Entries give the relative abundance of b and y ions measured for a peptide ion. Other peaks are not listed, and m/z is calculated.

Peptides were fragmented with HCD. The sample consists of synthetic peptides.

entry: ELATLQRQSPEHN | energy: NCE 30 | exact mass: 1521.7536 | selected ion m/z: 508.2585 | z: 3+
mass/charge       RelativeIntensity assignment
-----------------------------------------------------
133.061           30                y1
243.134           90                b2
270.120           190               y2
434.207           150               y7²⁺
496.215           150               y4
498.236           529               y8²⁺
554.778           729               y9²⁺
583.247           60                y5
605.302           709               y10²⁺
640.821           999               y11²⁺
697.363           60                y12²⁺

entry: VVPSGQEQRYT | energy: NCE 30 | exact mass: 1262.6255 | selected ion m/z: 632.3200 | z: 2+
mass/charge       RelativeIntensity assignment
-----------------------------------------------------
199.144           80                b2
439.230           20                y3
484.725           10                y8²⁺
533.252           999               y9²⁺
567.289           50                y4
582.786           20                y10²⁺
696.331           40                y5
824.390           10                y6
881.411           110               y7
968.443           130               y8
1065.496          260               y9

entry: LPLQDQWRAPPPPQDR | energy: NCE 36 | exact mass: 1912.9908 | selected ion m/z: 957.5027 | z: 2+
mass/charge       RelativeIntensity assignment
-----------------------------------------------------
175.119           772               y1
211.144           227               b2
290.146           91                y2
515.257           91                y4
554.799           136               b9²⁺
567.314           91                b5
603.325           182               b10²⁺
612.310           182               y5
651.851           45                b11²⁺
674.349           999               y11²⁺
695.372           91                b6
709.363           272               y6
806.416           908               y7
852.434           91                y14²⁺
877.453           409               y8
900.961           91                y15²⁺
1037.553          318               b8
1108.590          227               b9
1205.643          91                b10
1739.886          136               b15

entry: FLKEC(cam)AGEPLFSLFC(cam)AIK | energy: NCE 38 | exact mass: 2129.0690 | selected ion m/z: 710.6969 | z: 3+
mass/charge       RelativeIntensity assignment
-----------------------------------------------------
147.113           300               y1
260.197           240               y2
261.160           280               b2
331.234           340               y3
339.668           20                b5²⁺
389.255           60                b3
468.218           30                b8²⁺
491.265           659               y4
516.745           70                b9²⁺
518.297           170               b4
638.333           759               y5
678.328           100               b5
749.365           150               b6
751.417           410               y6
806.387           170               b7
838.449           999               y7
935.429           539               b8
985.518           979               y8
1032.482          30                b9
1098.602          200               y9
1145.566          90                b10
1195.654          140               y10

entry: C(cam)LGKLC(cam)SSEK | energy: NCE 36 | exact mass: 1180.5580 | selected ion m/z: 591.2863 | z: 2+
mass/charge       RelativeIntensity assignment
-----------------------------------------------------
147.113           300               y1
274.122           300               b2
276.155           60                y2
331.143           180               b3
363.187           110               y3
426.218           30                y7²⁺
450.219           180               y4
454.729           70                y8²⁺
459.238           130               b4
511.271           60                y9²⁺
610.250           340               y5
723.334           400               y6
732.353           40                b6
851.429           130               y7
908.451           999               y8
1021.535          50                y9

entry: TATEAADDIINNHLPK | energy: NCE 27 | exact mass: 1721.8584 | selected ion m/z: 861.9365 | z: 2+
mass/charge       RelativeIntensity assignment
-----------------------------------------------------
147.113           50                y1
173.092           260               b2
244.166           999               y2
274.140           190               b3
357.250           230               y3
403.182           160               b4
474.219           210               b5
474.785           10                y8²⁺
494.309           110               y4
532.298           10                y9²⁺
545.257           110               b6
589.812           20                y10²⁺
608.352           100               y5
625.330           90                y11²⁺
660.284           110               b7
660.849           270               y12²⁺
683.815           20                b13²⁺
722.394           380               y6
725.370           220               y13²⁺
740.357           20                b14²⁺
775.310           190               b8
775.894           769               y14²⁺
811.413           100               y15²⁺
835.478           500               y7
888.395           120               b9
948.562           230               y8
1001.479          40                b10
1063.589          340               y9
1115.521          10                b11
1178.616          599               y10
1229.564          20                b12
1249.654          619               y11
1320.691          420               y12
1366.623          140               b13
1449.733          120               y13
1479.707          410               b14
1550.781          70                y14

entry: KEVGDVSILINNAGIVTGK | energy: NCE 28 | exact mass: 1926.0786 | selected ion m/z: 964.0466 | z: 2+
mass/charge       RelativeIntensity assignment
-----------------------------------------------------
147.113           98                y1
204.134           324               y2
258.145           141               b2
305.182           746               y3
357.213           295               b3
404.250           732               y4
414.235           98                b4
517.334           84                y5
529.262           633               b5
574.356           310               y6
628.330           577               b6
641.854           42                b12²⁺
645.393           183               y7
677.372           127               b13²⁺
705.883           155               b14²⁺
715.362           239               b7
759.436           155               y8
762.425           127               b15²⁺
828.446           718               b8
835.478           42                y17²⁺
873.479           900               y9
899.999           42                y18²⁺
941.530           563               b9
986.563           732               y10
1054.614          520               b10
1099.647          999               y11
1168.657          98                b11
1212.731          239               y12
1282.700          98                b12
1299.763          760               y13
1353.737          98                b13
1398.832          366               y14
1410.759          98                b14
1523.843          225               b15
1570.880          183               y16
1622.911          113               b16
1669.948          84                y17
1723.959          42                b17

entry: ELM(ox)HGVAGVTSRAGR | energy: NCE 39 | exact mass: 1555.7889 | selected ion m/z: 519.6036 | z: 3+
mass/charge       RelativeIntensity assignment
-----------------------------------------------------
175.119           90                y1
232.140           20                y2
243.134           60                b2
273.659           10                y5²⁺
303.178           50                y3
324.183           10                y6²⁺
373.717           10                y7²⁺
390.169           30                b3
402.228           80                y8²⁺
437.746           250               y9²⁺
487.281           170               y10²⁺
515.791           999               y11²⁺
584.321           370               y12²⁺
647.358           40                y6
657.838           20                y13²⁺
803.448           30                y8
874.485           70                y9
1030.575          20                y11

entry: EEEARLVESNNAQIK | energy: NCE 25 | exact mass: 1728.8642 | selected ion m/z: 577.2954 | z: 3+
mass/charge       RelativeIntensity assignment
-----------------------------------------------------
147.113           198               y1
259.092           146               b2
260.197           146               y2
287.171           21                y5²⁺
344.193           52                y6²⁺
364.682           31                b6²⁺
387.709           250               y7²⁺
388.255           94                y3
414.217           42                b7²⁺
452.230           94                y8²⁺
459.293           323               y4
478.738           31                b8²⁺
501.764           10                y9²⁺
522.254           21                b9²⁺
573.336           406               y5
615.273           10                b5
636.297           21                b11²⁺
636.357           198               y11²⁺
671.815           21                b12²⁺
671.875           375               y12²⁺
687.378           375               y6
728.357           62                b6
736.397           999               y13²⁺
774.410           833               y7
800.918           104               y14²⁺
827.426           73                b7
903.453           926               y8
956.468           42                b8
1002.521          62                y9
1043.500          10                b9
1115.605          10                y10

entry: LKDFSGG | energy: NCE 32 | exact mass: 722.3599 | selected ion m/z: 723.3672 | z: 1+
mass/charge       RelativeIntensity assignment
-----------------------------------------------------
220.093           609               y3
242.186           380               b2
357.213           999               b3
367.161           190               y4
482.188           280               y5
504.282           460               b4
591.314           370               b5

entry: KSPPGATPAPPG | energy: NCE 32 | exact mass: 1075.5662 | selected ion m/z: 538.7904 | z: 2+
mass/charge       RelativeIntensity assignment
-----------------------------------------------------
173.092           220               y2
216.134           10                b2
270.145           999               y3
368.703           10                b8²⁺
404.222           20                b9²⁺
438.235           10                y5
452.748           50                b10²⁺
538.298           60                b6
539.282           30                y6
639.346           80                b7
736.399           10                b8
764.394           10                y9
807.436           569               b9
861.446           30                y10
904.489           20                b10

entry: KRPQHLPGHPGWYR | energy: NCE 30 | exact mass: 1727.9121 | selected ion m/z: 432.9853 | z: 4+
mass/charge       RelativeIntensity assignment
-----------------------------------------------------
175.119           100               y1
285.203           20                b2
323.828           20                y8³⁺
324.190           220               b5²⁺
338.182           30                y2
339.672           999               y5²⁺
351.202           40                b9³⁺
380.732           260               b6²⁺
407.209           40                y10³⁺
408.201           120               y6²⁺
436.712           40                y7²⁺
457.770           80                b8²⁺
482.246           30                y12³⁺
485.238           689               y8²⁺
510.315           20                b4
524.262           120               y3
526.299           250               b9²⁺
534.280           40                y13³⁺
541.780           100               y9²⁺
581.283           360               y4
647.374           100               b5
678.336           529               y5
760.458           70                b6
815.395           10                y6
872.416           20                y7
914.532           30                b8
969.469           20                y8

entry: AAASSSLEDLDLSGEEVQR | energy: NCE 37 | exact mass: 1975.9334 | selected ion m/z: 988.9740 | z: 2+
mass/charge       RelativeIntensity assignment
-----------------------------------------------------
143.081           529               b2
175.119           400               y1
214.119           280               b3
301.151           160               b4
303.178           200               y2
388.183           50                b5
402.246           320               y3
475.215           40                b6
531.289           360               y4
588.299           10                b7
660.331           70                y5
717.341           460               b8
804.385           689               y7
832.368           20                b9
917.469           999               y8
945.452           10                b10
1032.496          579               y9
1145.580          490               y10
1260.595          450               b13
1389.649          440               y12
1502.733          160               y13
1589.765          110               y14
1676.797          60                y15
1763.829          30                y16

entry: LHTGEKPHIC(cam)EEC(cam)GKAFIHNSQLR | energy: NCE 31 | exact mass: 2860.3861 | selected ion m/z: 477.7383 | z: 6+
mass/charge       RelativeIntensity assignment
-----------------------------------------------------
175.119           232               y1
251.150           803               b2
252.150           107               y4²⁺
288.203           125               y2
300.828           36                b8³⁺
352.198           107               b3
377.701           339               y6²⁺
416.262           161               y3
434.243           89                y7²⁺
450.738           178               b8²⁺
477.582           143               y12³⁺
503.294           624               y4
507.280           36                b9²⁺
507.778           143               y8²⁺
538.262           125               b5
543.296           285               y9²⁺
592.943           36                b15³⁺
607.344           36                y10²⁺
616.954           339               y15³⁺
617.337           999               y5
635.854           161               y11²⁺
651.817           125               b11²⁺
654.649           54                y16³⁺
665.645           161               b17³⁺
700.335           107               y17³⁺
715.870           125               y12²⁺
732.686           54                y18³⁺
754.395           375               y6
763.410           36                b7
780.391           71                y13²⁺
844.912           89                y14²⁺
867.480           71                y7
924.928           71                y15²⁺
1014.548          36                y8
1085.585          54                y9